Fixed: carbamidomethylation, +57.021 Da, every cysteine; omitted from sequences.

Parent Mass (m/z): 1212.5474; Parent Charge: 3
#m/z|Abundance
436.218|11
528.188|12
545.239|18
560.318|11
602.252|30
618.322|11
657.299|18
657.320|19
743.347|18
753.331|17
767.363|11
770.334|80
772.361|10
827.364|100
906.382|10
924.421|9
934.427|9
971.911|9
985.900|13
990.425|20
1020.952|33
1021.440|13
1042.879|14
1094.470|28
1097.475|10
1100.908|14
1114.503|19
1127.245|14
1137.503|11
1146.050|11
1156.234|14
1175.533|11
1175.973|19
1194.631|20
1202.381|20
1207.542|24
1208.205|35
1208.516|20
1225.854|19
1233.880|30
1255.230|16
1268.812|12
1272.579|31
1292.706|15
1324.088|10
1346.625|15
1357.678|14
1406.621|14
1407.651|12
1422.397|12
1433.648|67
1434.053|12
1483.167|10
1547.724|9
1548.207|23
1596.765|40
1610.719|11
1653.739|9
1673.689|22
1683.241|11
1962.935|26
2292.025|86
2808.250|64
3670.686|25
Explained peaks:
657.30,y5
990.43,y8
1137.50,y9
1673.69,y15
971.91,y18²⁺
1097.48,y21²⁺
1433.65,y29²⁺
1653.74,y34²⁺
545.24,b6
602.25,b7
770.33,b9
827.36,b10
924.42,b11
1094.47,b13
1596.77,b19
1962.94,b23
906.38,y17-H2O²⁺
436.22,int(PAGPP(+15.99))
Match: GSQGSQGPAGPP(+15.99)GPPGPPGPP(+15.99)GVSGGGYDFGFEGDFYR, unlikely or GSQGSQGPAGPPGPP(+15.99)GPPGPP(+15.99)GVSGGGYDFGFEGDFYR, unlikely

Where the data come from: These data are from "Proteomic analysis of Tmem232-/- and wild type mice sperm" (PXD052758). The sample was prepared from Mus musculus. Recorded for this sample: material: sperm from caudal epididymis; time: 8 weeks old; multiplexed genotypes: Tmem232 knockout and wild type. The protein sample was treated with trypsin for digestion. The experiment used timsTOF Pro as its mass spectrometer. Note that fragments of known charge are reported as if singly charged.